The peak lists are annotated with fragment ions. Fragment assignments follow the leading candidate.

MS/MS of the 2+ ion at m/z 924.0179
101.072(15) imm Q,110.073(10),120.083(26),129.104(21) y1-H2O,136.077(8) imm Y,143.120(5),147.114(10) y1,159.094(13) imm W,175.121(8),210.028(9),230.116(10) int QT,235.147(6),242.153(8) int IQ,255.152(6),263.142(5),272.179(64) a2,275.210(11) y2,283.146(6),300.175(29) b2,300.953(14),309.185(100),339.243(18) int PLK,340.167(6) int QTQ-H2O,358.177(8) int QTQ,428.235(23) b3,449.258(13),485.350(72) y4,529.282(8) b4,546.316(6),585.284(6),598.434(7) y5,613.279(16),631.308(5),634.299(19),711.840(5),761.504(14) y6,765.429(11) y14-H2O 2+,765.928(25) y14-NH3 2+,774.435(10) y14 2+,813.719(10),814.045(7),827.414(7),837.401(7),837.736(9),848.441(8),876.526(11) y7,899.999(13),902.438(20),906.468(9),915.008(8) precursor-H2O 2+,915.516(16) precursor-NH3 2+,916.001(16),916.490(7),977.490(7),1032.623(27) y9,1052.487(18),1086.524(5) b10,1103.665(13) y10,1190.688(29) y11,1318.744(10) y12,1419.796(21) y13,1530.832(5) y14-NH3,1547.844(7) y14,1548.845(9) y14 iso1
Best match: WIQTQSAGVDYLPLKK
Match confidence: confident
Other possibilities: -
Calculated monoisotopic mass: 1845.9989 Da; Bonds covered: 12 of 15; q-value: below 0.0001; Neutral mass: 1846.021 Da

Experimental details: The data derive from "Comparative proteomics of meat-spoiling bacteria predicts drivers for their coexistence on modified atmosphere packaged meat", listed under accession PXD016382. Sample details: material: bacterial cells; medium: meat simulation medium; time: exponential growth phase. Proteins were digested with trypsin. Precursors were fragmented using HCD; instrument: Q Exactive HF-X.